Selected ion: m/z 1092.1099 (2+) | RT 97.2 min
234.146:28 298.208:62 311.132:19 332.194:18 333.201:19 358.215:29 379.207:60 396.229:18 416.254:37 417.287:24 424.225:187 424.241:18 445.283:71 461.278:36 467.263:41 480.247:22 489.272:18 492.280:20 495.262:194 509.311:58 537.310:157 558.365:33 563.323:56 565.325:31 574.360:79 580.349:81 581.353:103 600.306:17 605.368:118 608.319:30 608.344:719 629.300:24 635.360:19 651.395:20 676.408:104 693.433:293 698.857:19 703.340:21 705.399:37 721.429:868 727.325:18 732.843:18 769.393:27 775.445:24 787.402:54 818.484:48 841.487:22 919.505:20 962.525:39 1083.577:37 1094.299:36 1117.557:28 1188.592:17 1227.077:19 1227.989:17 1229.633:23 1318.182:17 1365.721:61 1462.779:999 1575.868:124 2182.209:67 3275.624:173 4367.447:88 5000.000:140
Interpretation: LFYLALPPSVYGSVSELISK (90%)
Mods: none | Precursor error: +5.8 ppm | Explained intensity: 67% | Backbone bonds with an ion: 8 of 19 | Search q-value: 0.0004 | Measured neutral mass: 2182.205 Da | Order taken from the database: L1-Y3, P8-Y11, G12-S13, V14-I18, S19-K20
Peaks accounted for: 234.146 (y2); 396.229 (a3); 424.225 (b3); 461.278 (internal-YLAL); 495.262 (internal-FYLA); 509.311 (a4); 537.310 (b4); 580.349 (a5); 608.344 (b5); 693.433 (a6); 721.429 (b6); 775.445 (y7); 818.484 (b7); 919.505 (y9); 1083.577 (precursor-NH3²⁺); 1365.721 (y13); 1462.779 (y14); 1575.868 (y15)

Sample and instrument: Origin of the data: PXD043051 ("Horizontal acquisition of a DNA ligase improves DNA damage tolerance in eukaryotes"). The sample is from Adineta vaga. Recorded for this sample: material: whole animal soluble protein extract. Protease used: trypsin. Instrument used: timsTOF Pro.